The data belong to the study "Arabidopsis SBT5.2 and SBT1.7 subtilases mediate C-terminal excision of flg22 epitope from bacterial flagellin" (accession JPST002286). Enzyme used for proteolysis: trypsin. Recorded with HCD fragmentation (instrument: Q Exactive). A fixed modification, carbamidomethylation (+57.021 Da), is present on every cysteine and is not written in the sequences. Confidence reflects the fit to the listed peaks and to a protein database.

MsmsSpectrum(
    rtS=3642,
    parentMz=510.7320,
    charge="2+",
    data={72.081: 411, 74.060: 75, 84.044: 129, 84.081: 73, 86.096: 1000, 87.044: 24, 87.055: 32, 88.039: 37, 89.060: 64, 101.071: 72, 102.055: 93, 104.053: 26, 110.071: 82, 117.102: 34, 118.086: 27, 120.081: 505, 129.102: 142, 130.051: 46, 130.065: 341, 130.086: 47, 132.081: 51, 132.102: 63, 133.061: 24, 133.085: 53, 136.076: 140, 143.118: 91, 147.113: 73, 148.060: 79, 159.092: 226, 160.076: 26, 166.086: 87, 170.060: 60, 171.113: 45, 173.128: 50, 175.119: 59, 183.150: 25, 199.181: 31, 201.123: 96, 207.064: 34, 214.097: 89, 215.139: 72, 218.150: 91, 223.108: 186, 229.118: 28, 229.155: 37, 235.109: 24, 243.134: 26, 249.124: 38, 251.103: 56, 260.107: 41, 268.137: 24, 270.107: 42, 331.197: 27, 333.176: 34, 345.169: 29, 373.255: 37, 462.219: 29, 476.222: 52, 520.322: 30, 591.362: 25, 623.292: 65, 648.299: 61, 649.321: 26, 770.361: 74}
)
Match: WWWEDAK - probable
Chemical formula: C51H61N11O12 | Theoretical neutral mass: 1019.4501 Da | Precursor mass error: -0.7 ppm | Intensity explained: 20% | Cleavages seen: 5 of 6 | Stretches of unproven order: none
Annotation: 159.092 is imm(W), 129.102 is y1-H2O, 84.044 is imm(E-H2O), 201.123 is y2-NH3, 102.055 is imm(E), 218.150 is y2, 147.113 is y1, 84.081 is imm(K-NH3), 648.299 is y5, 130.086 is y1-NH3, 88.039 is imm(D), 333.176 is y3, 345.169 is a2, 462.219 is y4